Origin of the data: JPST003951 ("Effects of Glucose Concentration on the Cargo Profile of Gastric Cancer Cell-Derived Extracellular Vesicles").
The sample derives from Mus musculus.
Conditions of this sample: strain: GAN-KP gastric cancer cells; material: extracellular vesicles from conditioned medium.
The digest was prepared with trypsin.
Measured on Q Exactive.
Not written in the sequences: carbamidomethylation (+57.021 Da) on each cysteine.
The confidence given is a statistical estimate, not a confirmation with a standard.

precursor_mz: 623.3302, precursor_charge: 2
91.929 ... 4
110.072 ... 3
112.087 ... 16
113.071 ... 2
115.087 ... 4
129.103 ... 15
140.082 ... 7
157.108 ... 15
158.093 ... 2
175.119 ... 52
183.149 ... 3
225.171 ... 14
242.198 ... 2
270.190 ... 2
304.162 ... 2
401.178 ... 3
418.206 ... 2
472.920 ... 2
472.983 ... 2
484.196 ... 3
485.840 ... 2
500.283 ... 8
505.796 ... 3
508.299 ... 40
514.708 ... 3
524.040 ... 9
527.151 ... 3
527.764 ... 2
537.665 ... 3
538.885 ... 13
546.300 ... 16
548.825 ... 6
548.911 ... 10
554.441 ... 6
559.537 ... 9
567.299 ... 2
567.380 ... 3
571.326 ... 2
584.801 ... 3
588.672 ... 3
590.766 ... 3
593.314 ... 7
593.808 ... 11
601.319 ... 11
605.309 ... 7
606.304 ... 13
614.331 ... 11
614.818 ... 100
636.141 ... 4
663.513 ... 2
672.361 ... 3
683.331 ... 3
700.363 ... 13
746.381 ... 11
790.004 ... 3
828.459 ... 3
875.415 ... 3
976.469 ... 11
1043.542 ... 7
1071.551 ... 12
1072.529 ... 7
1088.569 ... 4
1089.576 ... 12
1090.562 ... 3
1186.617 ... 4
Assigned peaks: 175.119: y1 +R | 304.162: y2 +E | 418.206: y3 +N | 546.300: y4 +K | 746.381: y6 +AE | 875.415: y7 +E | 976.469: y8 +T | 270.190: b2 +RI | 500.283: b4 +TE | 571.326: b5 +A | 700.363: b6 +E | 828.459: b7 +K | 1071.551: b9 +NE | 157.108: y1-H2O | 158.093: y1-NH3 | 401.178: y3-NH3 | 1072.529: y9-NH3 | 683.331: b6-NH3 | 527.764: b9-NH3²⁺ | 242.198: a2 | 1043.542: a9 | 614.331: prec-H2O²⁺ | 614.818: prec-NH3²⁺ | 112.087: Imm-R-NH3
Likeliest peptide: RITEAEKNER (99%)
Calculated mass: 1244.6473 Da
Precursor mass error: -1.2 ppm
Intensity explained: 54%
Protein: Ezrin (Ezr, P26040)
Position in protein: 517-526
Taxon: Mus musculus